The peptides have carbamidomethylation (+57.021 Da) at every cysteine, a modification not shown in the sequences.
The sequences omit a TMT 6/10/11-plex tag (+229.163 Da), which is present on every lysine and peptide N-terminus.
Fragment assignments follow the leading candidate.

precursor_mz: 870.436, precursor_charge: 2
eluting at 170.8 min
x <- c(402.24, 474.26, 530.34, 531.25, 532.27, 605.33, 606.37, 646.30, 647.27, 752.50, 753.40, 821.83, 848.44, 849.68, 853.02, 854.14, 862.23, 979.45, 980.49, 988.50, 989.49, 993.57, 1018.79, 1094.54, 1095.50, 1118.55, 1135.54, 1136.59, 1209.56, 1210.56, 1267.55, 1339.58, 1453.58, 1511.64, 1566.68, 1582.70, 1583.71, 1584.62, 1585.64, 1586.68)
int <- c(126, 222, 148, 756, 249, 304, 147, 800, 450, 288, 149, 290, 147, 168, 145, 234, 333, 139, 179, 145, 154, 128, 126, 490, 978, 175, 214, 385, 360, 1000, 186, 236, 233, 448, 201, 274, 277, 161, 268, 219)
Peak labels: 402.24 y3 | 474.26 b2 | 531.25 y4 | 532.27 y4 isotope | 605.33 b3 | 606.37 b3 isotope | 646.30 y5 | 752.50 b4 | 753.40 b4 isotope | 848.44 b5-H2O | 862.23 p-NH3^2 | 979.45 b6 | 988.50 y8 | 1094.54 b7 | 1118.55 y9-NH3 | 1135.54 y9 | 1209.56 b8
Top candidate: PFMFNLDDENIR 0.99
Modified residues: only the fixed ones; Formula: C75[13C]4H119N18[15N]O23S; Intensity explained: 42%; Cleavages seen: 7 of 11; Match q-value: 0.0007; Order not shown by the fragments: P1-F2, N5-L6, N10-R12

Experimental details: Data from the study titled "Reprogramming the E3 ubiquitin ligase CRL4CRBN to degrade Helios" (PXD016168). organism=Homo sapiens. Conditions of this sample: run type: fraction series; strain: Jurkat; material: cells; health: T-cell acute lymphoblastic leukemia cell line; time: 4 hours; tmt channels: vehicle (DMSO) x3, ALV1 1 µM, ALV2 1 µM; fraction: 5. Proteins were cut into peptides with trypsin. The mass spectrometer used was Orbitrap Fusion Lumos, with CID as the fragmentation method. Fragment tolerance: 0.5 m/z.